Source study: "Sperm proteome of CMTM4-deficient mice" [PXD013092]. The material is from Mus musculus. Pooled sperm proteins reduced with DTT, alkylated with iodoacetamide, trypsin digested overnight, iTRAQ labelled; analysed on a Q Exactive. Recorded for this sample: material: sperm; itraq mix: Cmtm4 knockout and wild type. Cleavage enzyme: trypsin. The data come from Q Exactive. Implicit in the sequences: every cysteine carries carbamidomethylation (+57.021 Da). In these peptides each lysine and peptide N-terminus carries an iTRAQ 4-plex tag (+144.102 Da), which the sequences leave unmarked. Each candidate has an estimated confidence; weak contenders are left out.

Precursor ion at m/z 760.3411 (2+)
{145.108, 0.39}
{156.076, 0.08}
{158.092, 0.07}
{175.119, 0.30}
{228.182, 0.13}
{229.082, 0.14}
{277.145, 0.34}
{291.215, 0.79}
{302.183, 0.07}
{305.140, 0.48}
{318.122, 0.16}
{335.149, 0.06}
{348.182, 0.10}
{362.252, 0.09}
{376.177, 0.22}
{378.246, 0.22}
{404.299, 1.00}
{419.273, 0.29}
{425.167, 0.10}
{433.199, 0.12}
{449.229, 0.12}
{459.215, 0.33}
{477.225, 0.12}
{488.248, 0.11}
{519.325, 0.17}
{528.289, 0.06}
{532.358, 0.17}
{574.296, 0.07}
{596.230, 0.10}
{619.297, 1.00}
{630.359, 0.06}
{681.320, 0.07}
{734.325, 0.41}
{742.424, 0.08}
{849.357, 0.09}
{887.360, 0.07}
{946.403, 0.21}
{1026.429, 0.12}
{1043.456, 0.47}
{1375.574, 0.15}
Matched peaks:
175.119 y1
335.149 y2
619.297 y5
734.325 y6
849.357 y7
946.403 y8
1043.456 y9
305.140 b1
376.177 b2
477.225 b3
158.092 y1-NH3
318.122 y2-NH3
1026.429 y9-NH3
459.215 b3-H2O
277.145 a1
348.182 a2
449.229 a3
425.167 int. PPDD
596.230 int. PPDDGN
145.108 tag ion
Candidates, best first: {"CATPPDDGNLCR": "99%"}
Modified residues: only the fixed ones; Molecular formula: C57[13C]3H98N19[15N]O22S2; Cleavages seen: 9 of 11; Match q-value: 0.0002; Observed mass: 1518.668 Da